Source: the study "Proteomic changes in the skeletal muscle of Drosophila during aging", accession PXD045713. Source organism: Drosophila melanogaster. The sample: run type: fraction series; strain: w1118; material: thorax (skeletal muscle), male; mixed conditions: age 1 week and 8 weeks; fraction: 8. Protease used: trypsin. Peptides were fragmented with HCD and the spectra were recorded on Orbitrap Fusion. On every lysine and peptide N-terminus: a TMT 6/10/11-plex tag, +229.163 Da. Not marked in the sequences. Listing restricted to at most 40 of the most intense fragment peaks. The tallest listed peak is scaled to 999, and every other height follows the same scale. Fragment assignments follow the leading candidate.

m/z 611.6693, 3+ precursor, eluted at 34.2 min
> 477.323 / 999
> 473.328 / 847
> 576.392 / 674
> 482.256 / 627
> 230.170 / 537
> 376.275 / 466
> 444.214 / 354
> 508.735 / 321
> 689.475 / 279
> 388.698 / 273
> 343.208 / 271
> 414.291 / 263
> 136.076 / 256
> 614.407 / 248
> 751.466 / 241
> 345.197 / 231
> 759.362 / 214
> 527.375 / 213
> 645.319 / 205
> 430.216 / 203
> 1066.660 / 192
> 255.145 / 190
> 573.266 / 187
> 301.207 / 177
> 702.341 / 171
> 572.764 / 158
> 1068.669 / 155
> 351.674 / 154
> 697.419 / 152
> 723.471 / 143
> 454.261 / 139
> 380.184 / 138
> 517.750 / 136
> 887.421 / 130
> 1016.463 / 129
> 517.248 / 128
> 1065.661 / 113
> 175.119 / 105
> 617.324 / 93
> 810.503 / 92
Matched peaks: y1 at 376.275; y2 at 477.323; y3 at 576.392; y4 at 689.475; b1 at 345.197; b2 at 482.256; b3 at 645.319; b4 at 702.341; b4^2 at 351.674; b5 at 759.362; b5^2 at 380.184; b6 at 887.421; b6^2 at 444.214; b7 at 1016.463; b7^2 at 508.735; b8^2 at 572.764; a2 at 454.261; a3 at 617.324; imm Y at 136.076; whole tag at 230.170; b8^2 13C at 573.266
Putative IDs:
1. DHYGGQEQLVTK - very strong
Modifications: only the fixed ones
Molecular formula: C75[13C]8H131N19[15N]2O25
Monoisotopic mass: 1831.9834 Da
Error: +1.5 ppm
Intensity explained: 61%
Bond coverage: 11 of 11
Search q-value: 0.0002
Protein match: RE07815p (Ugt317A1, Q9W228)
Measured neutral mass: 1831.986 Da
Likely interfering peptide: ALISHPK, 2+, precursor 612.40. Ions: b2 at 414.291; y2 at 473.328; b3 at 527.375; b4 at 614.407; y4 at 697.419; b5 at 751.466; y5 at 810.503